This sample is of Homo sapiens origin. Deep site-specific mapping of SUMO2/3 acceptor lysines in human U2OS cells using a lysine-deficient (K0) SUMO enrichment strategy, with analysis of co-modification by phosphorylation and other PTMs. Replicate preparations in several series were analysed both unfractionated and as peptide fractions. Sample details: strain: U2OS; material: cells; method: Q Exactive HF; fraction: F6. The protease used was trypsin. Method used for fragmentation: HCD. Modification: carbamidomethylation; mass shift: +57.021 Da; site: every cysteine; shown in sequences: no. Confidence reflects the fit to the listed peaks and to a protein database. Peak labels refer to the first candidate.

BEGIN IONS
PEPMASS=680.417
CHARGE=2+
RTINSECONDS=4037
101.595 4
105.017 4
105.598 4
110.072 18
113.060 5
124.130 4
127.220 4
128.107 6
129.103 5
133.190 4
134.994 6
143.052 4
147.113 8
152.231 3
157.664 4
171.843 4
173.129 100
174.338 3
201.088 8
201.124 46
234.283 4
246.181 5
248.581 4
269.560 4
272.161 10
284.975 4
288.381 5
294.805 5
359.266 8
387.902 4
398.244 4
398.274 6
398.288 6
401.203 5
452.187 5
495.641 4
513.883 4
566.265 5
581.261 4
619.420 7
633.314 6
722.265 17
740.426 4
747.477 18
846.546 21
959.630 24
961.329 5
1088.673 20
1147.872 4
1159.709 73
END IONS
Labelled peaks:
ion	m/z
y1+ +K	147.113
y2+ +V	246.181
y3+ +L	359.266
y5+ +FL	619.420
y6+ +Q	747.477
y7+ +V	846.546
y8+ +L	959.630
y9+ +E	1088.673
y10+ +A	1159.709
b2+ +TV	201.124
b3+ +A	272.161
b4+ +E	401.203
y1-H2O+	129.103
a2+	173.129
int(AE)	201.088
Plausible peptides:
1) TVAELVQFLLVK, probability 99%
Modified residues: none
Chemical formula: C65H110N14O17
Share of listed intensity explained: 66%
Cleavages seen: 9 of 11
Protein's organism: Homo sapiens
Observed mass: 1358.819 Da